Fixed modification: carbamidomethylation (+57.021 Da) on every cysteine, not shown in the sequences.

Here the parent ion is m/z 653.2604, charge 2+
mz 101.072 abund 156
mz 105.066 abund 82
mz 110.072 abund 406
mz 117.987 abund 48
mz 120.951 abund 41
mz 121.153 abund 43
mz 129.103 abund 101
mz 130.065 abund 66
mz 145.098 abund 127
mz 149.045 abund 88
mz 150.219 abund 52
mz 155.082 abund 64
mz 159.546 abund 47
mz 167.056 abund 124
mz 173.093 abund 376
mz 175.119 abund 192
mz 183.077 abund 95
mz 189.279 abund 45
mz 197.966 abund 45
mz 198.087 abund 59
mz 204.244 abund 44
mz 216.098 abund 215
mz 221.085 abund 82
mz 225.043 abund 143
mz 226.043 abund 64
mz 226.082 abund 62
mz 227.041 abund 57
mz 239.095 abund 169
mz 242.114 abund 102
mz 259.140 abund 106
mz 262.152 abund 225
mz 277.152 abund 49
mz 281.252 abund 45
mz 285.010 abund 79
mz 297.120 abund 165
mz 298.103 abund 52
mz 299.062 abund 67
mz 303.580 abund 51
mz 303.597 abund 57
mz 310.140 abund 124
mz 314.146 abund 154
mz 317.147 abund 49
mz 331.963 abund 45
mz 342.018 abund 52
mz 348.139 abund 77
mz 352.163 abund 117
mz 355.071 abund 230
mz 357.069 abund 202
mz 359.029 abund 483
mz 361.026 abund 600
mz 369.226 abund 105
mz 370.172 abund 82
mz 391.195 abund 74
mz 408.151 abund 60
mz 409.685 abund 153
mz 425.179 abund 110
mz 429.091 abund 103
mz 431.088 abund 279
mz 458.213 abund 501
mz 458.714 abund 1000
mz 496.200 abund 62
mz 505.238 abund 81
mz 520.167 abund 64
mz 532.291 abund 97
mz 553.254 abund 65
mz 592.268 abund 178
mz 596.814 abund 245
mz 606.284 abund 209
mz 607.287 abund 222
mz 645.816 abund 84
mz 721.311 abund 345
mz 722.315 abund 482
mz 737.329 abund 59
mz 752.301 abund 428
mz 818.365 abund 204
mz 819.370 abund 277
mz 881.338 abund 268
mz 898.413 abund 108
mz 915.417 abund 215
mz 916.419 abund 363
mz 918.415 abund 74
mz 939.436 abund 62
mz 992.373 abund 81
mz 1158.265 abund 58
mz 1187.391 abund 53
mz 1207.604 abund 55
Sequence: (pyro)-QANQECSNESR
Reliability: 0.99
Mods: cyclisation to pyroglutamate on the N-terminus | Theoretical neutral mass: 1304.5051 Da | Precursor error: +0.8 ppm | Cleavages seen: 9 of 10 | Protein's organism: Mus musculus | Observed mass: 1304.506 Da
Annotated peaks: y6 (752.30); y7 (881.34); y2 (262.15); y1 (175.12); y5 (592.27); b3 (297.12); immonium Q (101.07); b4 (425.18); b2 (183.08); y8-NH3 (992.37); y4 (505.24); y3 (391.20); a2 (155.08); y8-H2O(2+) (496.20); b4-NH3 (408.15)

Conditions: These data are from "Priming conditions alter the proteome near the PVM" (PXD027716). Source species: Mus musculus. Recorded for this sample: strain: T. gondii ME49 expressing GFP and luciferase; material: bone marrow-derived dendritic cells; treatment: Toxoplasma gondii infection; time: 2 h post-infection. Digestion enzyme: trypsin. Acquisition: HCD on Q Exactive HF.